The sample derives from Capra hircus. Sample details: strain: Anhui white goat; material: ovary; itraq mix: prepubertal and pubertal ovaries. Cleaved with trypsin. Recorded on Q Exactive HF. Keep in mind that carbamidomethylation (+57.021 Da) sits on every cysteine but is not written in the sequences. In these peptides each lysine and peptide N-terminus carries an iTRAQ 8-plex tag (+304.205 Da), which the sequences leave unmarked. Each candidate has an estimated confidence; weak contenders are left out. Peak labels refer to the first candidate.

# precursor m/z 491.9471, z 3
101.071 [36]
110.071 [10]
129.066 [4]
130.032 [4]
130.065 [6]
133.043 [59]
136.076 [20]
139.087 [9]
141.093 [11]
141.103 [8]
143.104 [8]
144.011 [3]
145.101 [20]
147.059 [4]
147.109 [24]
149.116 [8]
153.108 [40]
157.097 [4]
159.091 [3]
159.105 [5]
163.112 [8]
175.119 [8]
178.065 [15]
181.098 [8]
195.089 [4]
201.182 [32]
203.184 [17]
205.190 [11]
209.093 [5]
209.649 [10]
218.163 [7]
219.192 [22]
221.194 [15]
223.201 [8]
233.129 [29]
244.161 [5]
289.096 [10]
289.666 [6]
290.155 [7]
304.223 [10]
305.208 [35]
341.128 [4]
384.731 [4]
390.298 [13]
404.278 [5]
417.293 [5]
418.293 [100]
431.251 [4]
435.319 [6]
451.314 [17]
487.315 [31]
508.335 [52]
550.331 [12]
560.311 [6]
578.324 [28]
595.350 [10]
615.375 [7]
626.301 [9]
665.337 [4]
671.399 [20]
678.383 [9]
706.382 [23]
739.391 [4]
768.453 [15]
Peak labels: y1 +K at 451.314, y2 +G at 508.335, y3 +Y at 671.399, y4 +P at 768.453, y4++ at 384.731, b1 +L at 418.293, b2 +C at 578.324, b3 +Q at 706.382, b2-H2O at 560.311, a1 at 390.298, a2 at 550.331, a3 at 678.383, immonium Q at 101.071, immonium C(cam) at 133.043, immonium Y at 136.076, tag ion at 305.208
Best candidate: LCQPYGK
Probability: 0.99
Mods: only the fixed ones | Molecular formula: C52[13C]14H108N16[15N]2O17S | Matched intensity: 47% | Cleavages seen: 6 of 6 | Stretches of unproven order: none